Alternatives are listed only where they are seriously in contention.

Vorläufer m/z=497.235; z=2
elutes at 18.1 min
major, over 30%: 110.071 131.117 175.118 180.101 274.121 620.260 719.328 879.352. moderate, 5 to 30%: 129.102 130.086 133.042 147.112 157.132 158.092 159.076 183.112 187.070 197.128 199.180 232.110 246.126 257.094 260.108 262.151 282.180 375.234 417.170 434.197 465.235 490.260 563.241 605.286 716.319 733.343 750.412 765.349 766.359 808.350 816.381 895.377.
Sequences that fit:
- LM[Oxidation]QDDISR (confidence 0.90)
PTMs: oxidation on M2
Molecular formula: C39H68N12O16S
Monoisotopic mass: 992.4597 Da
Intensity explained: 17%
From protein: DNA excision repair protein ERCC-6 (ERCC6, Q03468)
Residues: 630-637
Taxon: Homo sapiens
Precursor neutral mass: 992.455 Da
Residues whose order the peaks leave open: L1-M2
Peak labels: 158.092 -> y1-NH3 | 175.118 -> y1 | 197.128 -> b2-CH4SO | 262.151 -> y2 | 375.234 -> y3 | 465.235 -> precursor-CH4SO^2 | 490.260 -> y4 | 605.286 -> y5 | 716.319 -> y6-NH3 | 733.343 -> y6 | 816.381 -> y7-CH4SO

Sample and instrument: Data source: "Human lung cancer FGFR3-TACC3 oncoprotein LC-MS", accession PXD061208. The sample material stems from Homo sapiens. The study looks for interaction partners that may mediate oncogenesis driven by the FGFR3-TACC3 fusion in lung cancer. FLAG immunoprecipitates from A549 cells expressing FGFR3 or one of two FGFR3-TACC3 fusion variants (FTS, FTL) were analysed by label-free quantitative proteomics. RIPA lysis, anti-FLAG M2 bead immunoprecipitation, FASP trypsin digestion; nanoLC (C18, 60 min gradient) on Orbitrap Exploris 480 with FAIMS (-40/-60 V), DDA HCD, label-free. The sample: strain: A549; material: cell lysate immunoprecipitate; extract: anti-FLAG immunoprecipitation. The sample was digested using trypsin. Instrument: Orbitrap Exploris 480 (fragmentation by HCD).